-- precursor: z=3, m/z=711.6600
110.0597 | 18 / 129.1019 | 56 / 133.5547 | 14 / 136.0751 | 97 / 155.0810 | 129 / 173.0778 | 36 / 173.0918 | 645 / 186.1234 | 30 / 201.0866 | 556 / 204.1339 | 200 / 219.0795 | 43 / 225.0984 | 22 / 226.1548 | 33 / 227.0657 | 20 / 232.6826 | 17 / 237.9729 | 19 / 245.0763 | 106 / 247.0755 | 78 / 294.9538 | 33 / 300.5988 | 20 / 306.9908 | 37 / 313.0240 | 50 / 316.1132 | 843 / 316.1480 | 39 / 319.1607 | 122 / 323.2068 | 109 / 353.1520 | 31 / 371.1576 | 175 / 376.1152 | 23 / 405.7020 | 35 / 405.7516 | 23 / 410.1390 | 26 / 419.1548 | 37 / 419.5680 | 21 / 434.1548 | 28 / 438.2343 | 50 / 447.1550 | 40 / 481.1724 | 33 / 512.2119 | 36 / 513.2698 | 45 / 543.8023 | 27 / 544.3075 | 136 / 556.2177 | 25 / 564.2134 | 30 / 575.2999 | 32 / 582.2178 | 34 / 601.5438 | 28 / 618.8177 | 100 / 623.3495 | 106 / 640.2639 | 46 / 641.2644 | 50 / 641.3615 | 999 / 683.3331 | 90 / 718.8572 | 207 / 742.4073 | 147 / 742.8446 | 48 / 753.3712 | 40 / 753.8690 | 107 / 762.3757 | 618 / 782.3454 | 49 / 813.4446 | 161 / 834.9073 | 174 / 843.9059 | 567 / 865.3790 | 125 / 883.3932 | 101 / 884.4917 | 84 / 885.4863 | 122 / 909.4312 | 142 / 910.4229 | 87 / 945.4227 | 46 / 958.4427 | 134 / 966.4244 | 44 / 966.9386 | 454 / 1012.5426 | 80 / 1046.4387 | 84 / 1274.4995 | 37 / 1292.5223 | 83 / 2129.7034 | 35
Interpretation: AEDMYSAQ[Deamidated]SHQAATPPKDGK - probable
Error: +4.7 ppm
Intensity explained: 78%
Bond coverage: 16 of 19
Protein match: G-protein coupled receptor family C group 5 member C (GPRC5C, Q9NQ84)
Location: 410-429
Order not fixed by the main ion series: A1-E2, P16-K17, G19-K20
Matched peaks: 204.13 (y2 +GK); 319.16 (y3 +D); 544.31 (y5 +PK); 641.36 (y6 +P); 742.41 (y7 +T); 813.44 (y8 +A); 884.49 (y9 +A); 1012.54 (y10 +Q); 575.30 (y11++ +H); 618.82 (y12++ +S); 683.33 (y13++ +Q[Deamidated]); 718.86 (y14++ +A); 762.38 (y15++ +S); 843.91 (y16++ +Y); 909.43 (y17++ +M); 966.94 (y18++ +D); 201.09 (b2 +AE); 316.11 (b3 +D); 447.16 (b4 +M); 129.10 (y1-H2O); 186.12 (y2-H2O); 623.35 (y6-H2O); 753.37 (y15-H2O++); 753.87 (y15-NH3++); 834.91 (y16-H2O++); 173.09 (a2); 219.08 (internal DM-CO); 225.10 (internal SH); 226.15 (internal PK); 227.07 (internal ED-H2O); 245.08 (internal ED); 247.08 (internal DM); 323.21 (internal PPK); 376.12 (internal EDM); 410.14 (internal DMY); 438.23 (internal PPKD); 136.08 (Y immonium)

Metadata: Sample from Homo sapiens. The sample was digested using trypsin. Fragmentation = HCD.